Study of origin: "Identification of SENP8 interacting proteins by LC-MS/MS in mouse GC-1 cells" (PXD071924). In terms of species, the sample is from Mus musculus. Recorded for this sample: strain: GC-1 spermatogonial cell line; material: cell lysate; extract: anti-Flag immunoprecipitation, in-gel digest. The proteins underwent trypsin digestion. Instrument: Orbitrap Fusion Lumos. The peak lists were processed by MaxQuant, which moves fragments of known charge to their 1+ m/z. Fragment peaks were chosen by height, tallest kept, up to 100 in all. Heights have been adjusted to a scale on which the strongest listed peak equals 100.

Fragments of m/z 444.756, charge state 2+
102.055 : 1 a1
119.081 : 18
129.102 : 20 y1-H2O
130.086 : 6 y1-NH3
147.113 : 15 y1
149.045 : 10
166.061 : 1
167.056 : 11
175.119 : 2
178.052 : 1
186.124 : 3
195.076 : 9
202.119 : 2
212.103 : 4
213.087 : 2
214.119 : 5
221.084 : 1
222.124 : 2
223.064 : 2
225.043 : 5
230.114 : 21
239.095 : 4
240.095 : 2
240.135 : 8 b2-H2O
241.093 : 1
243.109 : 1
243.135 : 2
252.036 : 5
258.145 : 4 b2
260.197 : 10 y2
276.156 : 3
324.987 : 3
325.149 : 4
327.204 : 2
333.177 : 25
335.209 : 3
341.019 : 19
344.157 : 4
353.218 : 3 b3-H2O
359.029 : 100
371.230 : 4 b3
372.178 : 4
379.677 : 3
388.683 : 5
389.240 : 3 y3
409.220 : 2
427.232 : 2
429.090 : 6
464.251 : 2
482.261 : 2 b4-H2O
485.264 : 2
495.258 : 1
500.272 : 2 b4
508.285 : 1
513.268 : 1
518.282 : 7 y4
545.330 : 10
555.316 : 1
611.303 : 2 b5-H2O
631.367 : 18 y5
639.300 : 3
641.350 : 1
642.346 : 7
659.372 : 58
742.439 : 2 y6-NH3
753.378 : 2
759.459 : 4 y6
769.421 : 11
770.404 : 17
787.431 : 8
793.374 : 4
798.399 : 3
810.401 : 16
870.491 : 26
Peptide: EKLEELK (almost certain, 98%)
Share of listed intensity explained: 19%
Cleavages seen: 6 of 6
Measured neutral mass: 887.497 Da
Order taken from the database: none